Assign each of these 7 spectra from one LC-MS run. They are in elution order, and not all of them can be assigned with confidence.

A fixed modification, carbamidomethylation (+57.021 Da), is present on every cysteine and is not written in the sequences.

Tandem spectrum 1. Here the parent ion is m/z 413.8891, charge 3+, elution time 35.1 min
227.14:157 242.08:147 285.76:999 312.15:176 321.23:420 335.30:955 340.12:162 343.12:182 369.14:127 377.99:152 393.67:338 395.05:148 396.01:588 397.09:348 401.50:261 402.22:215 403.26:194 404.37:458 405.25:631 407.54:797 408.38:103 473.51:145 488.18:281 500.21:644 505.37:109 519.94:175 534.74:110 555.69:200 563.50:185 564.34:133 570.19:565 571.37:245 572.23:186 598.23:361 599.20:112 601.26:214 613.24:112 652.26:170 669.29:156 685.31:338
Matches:
* DGNVVLAPSNPR isolated at M+1 - uncertain
What each peak is:
285.76  y5++
335.30  b7++
407.54  precursor-H2O+++
570.19  y5
321.23  y6++
598.23  b6
571.37  y5 13C
669.29  b7
377.99  y7++
599.20  b6 13C

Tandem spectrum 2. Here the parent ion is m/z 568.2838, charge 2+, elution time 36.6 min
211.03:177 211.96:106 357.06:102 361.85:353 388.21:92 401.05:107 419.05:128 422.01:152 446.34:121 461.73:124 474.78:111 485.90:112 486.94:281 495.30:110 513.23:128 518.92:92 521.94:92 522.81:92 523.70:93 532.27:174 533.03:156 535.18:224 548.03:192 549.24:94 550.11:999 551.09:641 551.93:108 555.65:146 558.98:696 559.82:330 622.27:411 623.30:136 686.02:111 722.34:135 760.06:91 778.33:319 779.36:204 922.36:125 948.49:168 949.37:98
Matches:
* ADGLGVSSCIR isolated at M+1 - secure
Calculated mass: 1133.5499 Da
Backbone bonds with an ion: 6 of 10
Residues the ladder does not order: G5-V6, S8-R11
What each peak is:
558.98  precursor-H2O++
622.27  y5
778.33  y7
535.18  y4
779.36  y7 13C
532.27  y10++
948.49  y9
623.30  y5 13C
513.23  b6
446.34  y8++
474.78  y9++
495.30  b6-H2O
357.06  b4
949.37  y9 13C

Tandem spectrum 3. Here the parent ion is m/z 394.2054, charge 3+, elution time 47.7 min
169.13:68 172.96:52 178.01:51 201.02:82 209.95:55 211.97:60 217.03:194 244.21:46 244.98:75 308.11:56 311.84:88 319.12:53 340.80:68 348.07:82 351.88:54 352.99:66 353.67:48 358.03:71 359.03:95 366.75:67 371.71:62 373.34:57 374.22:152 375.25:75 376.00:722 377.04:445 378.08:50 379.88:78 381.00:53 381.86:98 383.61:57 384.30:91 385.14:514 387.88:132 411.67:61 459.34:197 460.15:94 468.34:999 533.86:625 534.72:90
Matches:
* IMETFFVHR isolated at M+1 - favoured
What each peak is:
468.34  y7++
376.00  b6-H2O++
533.86  y8++
385.14  b6++
459.34  y7-H2O++
217.03  a2
374.22  b3
387.88  precursor-H2O+++
311.84  b5++ or y2
244.98  b2

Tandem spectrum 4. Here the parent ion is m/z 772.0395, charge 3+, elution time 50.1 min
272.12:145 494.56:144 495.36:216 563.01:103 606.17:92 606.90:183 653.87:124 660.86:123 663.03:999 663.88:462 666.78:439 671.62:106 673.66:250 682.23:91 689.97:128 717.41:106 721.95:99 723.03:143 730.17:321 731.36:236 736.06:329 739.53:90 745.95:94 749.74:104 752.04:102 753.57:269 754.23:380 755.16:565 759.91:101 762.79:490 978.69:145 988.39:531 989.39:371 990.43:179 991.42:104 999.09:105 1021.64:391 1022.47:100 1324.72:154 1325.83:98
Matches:
* SLDPPDRPVAYIPENTCDPR isolated at M+2 - favoured
What each peak is:
663.03  b12++
988.39  y8
666.78  y17+++
989.39  y8 13C
1324.72  b12
272.12  y2
653.87  b12-H2O++
999.09  y17++
1325.83  b12 13C
606.17  b11++

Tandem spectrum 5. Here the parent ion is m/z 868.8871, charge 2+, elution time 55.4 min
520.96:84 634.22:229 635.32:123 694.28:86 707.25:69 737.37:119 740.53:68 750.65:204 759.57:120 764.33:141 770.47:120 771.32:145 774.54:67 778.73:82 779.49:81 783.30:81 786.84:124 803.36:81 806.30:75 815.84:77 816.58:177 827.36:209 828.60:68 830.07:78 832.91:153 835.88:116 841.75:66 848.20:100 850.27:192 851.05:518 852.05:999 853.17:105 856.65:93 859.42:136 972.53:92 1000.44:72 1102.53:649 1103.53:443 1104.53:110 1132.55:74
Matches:
* DM(ox)EEIPAAVTDASENK isolated at M+1 - outside chance
What each peak is:
1102.53  y11
1103.53  y11 13C
634.22  b5
764.33  y7
859.42  precursor-H2O++
635.32  b5 13C
737.37  y14++
972.53  b9
520.96  b4

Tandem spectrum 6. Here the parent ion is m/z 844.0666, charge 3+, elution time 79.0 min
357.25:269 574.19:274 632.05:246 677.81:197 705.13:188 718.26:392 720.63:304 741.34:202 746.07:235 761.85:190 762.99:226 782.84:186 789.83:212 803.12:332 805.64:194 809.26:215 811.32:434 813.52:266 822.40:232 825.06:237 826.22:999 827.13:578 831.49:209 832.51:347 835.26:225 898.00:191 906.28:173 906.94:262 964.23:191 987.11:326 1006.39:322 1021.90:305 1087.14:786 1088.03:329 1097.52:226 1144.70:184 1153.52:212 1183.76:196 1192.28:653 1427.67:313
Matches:
* HLNVFDEGDVETAAEALDDMPIK isolated at M+1 - favoured
What each peak is:
1087.14  b20++
1192.28  b22++
718.26  y6
1427.67  b13
1021.90  b19++
357.25  y3
813.52  y7-H2O
809.26  y15++
831.49  y7
741.34  b14-NH3++ or b14-H2O++
805.64  b15-H2O++
964.23  b18++
906.28  b17++

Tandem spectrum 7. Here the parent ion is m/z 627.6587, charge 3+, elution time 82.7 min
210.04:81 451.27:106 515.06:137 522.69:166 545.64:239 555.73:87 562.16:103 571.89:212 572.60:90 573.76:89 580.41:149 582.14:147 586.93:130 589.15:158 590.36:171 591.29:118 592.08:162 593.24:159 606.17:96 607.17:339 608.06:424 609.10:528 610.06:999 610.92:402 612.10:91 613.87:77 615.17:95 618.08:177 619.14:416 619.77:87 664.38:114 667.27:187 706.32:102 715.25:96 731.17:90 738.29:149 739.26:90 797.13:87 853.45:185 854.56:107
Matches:
* LQAMASELQAVASEYLR isolated at M+1 - probable
Calculated mass: 1878.9509 Da
Backbone bonds with an ion: 9 of 16
Residues the ladder does not order: L1-A5, S6-E7, L8-A10
What each peak is:
607.17  b12++
571.89  b11++
667.27  y5
853.45  b16++
522.69  b10++
738.29  y6
580.41  y4
515.06  b5
451.27  y3
562.16  y4-H2O
706.32  b14-H2O++
715.25  b14++
739.26  y6 13C
731.17  b7
797.13  b15++

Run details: The proteins were cleaved with trypsin. Peptides were fragmented with CID. MS2 resolution: low (0.5 m/z tolerance).